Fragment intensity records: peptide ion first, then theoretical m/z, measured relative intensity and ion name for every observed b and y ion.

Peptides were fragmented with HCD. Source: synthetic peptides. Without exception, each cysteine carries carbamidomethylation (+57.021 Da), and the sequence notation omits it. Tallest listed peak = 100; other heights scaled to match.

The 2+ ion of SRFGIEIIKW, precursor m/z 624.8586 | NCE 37
205.097 7 y1+
244.140 3 b2+
333.192 19 y2+
345.682 2 b6++
448.230 2 b4+
561.314 6 b5+
690.357 100 b6+
803.441 57 b7+
916.525 28 b8+
1044.620 9 b9+

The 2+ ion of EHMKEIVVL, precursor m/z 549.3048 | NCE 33
132.102 42 y1+
231.170 85 y2+
267.109 71 b2+
328.147 3 b5++
330.239 1 y3+
384.689 16 b6++
398.149 45 b3+
434.223 33 b7++
483.758 4 b8++
484.784 3 y8++
526.244 14 b4+
655.287 39 b5+
768.371 76 b6+
831.501 5 y7+
867.439 100 b7+
966.508 13 b8+

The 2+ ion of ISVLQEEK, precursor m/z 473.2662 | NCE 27
147.113 2 y1+
201.123 30 b2+
276.155 5 y2+
300.192 6 b3+
373.208 5 y6++
405.198 6 y3+
413.276 1 b4+
533.257 16 y4+
646.341 45 y5+
745.409 66 y6+
832.441 100 y7+

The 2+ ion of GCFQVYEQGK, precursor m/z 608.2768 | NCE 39
147.113 49 y1+
204.134 51 y2+
218.059 100 b2+
332.193 48 y3+
365.128 11 b3+
461.235 35 y4+
493.186 3 b4+
624.299 51 y5+
723.367 27 y6+
851.426 3 y7+
998.494 5 y8+

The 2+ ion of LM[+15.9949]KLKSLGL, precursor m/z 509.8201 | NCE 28
132.102 34 y1+
189.123 21 y2+
261.127 31 b2+
379.760 11 y7++
415.762 17 b7++
444.273 21 b8++
453.278 55 y8++
502.306 8 b4+
517.334 16 y5+
630.419 31 y6+
717.433 9 b6+
758.513 100 y7+
905.549 10 y8+

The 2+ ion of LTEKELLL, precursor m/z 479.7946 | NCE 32
132.102 57 y1+
215.139 21 b2+
245.186 40 y2+
301.163 2 b5++
472.277 14 b4+
601.319 52 b5+
615.408 11 y5+
714.403 100 b6+
744.450 20 y6+
827.487 28 b7+
845.498 19 y7+